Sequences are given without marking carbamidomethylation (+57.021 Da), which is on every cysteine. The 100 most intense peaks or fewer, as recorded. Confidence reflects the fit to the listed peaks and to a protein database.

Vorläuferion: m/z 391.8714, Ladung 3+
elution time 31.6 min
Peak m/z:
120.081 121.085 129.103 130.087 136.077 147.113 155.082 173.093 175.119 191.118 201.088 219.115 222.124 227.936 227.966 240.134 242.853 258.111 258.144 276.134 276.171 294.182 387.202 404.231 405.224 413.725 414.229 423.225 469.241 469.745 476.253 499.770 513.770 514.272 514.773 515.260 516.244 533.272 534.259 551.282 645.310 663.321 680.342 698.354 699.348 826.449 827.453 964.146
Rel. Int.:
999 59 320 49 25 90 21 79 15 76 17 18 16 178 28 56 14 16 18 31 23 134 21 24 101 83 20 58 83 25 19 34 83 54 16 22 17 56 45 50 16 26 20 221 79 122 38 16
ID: FAEKFQEFK
Reliability: 99%
Mods: none; Calculated monoisotopic mass: 1172.5866 Da; Precursor mass error: +4.9 ppm; Share of listed intensity explained: 83%; Bond coverage: 8 of 8; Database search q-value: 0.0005; Precursor neutral mass: 1172.592 Da
Annotated peaks: 120.081 imm(F), 121.085 imm(F) M+1, 129.103 y1-H2O, 130.087 y1-NH3, 147.113 y1, 173.093 int. AE-CO, 191.118 a2, 201.088 int. AE, 219.115 b2, 240.134 int. EK-H2O, 258.111 int. QE, 258.144 int. EK, 276.134 int. FQ, 276.171 y2-H2O, 294.182 y2, 404.231 int. KFQ, 413.725 y6++, 414.229 y6++ M+1, 423.225 y3, 469.241 y7-H2O++, 469.745 y7-H2O++ M+1, 476.253 b4, 513.770 y8++, 514.272 y8++ M+1, 514.773 y8++ M+2, 533.272 y4-H2O, 534.259 y4-NH3, 551.282 y4, 680.342 y5-H2O, 698.354 y5, 826.449 y6, 827.453 y6 M+1

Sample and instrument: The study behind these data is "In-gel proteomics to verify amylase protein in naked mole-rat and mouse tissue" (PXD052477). The study covers Mus musculus and Heterocephalus glaber. Protease: trypsin. Spectra were recorded on Orbitrap Exploris 480 using HCD fragmentation.